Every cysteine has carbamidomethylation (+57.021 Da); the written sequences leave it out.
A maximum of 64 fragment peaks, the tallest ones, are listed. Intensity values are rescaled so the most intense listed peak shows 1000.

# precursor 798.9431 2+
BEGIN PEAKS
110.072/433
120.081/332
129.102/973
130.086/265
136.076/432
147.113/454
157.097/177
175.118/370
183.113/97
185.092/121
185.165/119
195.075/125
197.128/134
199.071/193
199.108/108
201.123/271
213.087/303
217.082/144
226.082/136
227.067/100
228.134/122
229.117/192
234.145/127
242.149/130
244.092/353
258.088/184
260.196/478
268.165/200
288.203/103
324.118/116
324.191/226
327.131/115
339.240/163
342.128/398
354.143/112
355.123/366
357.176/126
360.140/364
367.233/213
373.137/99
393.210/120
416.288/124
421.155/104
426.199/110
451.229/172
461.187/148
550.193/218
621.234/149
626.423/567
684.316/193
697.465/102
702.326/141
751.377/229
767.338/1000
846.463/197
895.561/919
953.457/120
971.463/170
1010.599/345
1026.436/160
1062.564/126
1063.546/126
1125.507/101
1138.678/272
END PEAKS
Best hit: ETEVKDPTAPLGVLK
Chance of being right: 99%
Precursor mass error: -3.4 ppm
Intensity explained: 43%
From protein: Putative sorting and assembly machinery (Sam50) protein (A0A3Q0KSI1)
Protein positions: 204-218
Precursor neutral mass: 1595.872 Da
Identified fragments:
* 129.102 = y1-H2O
* 895.561 = y9
* 626.423 = y6
* 260.196 = y2
* 147.113 = y1
* 342.128 = b3-H2O
* 360.140 = b3
* 1010.599 = y10
* 213.087 = b2-H2O
* 1138.678 = y11
* 130.086 = y1-NH3
* 367.233 = int PLGV
* 268.165 = int PLG
* 684.316 = b6-H2O
* 971.463 = b9
* 702.326 = b6
* 416.288 = y4
* 953.457 = b9-H2O
* 697.465 = y7

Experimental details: Derived from Schistosoma mansoni. Enzyme used for proteolysis: trypsin.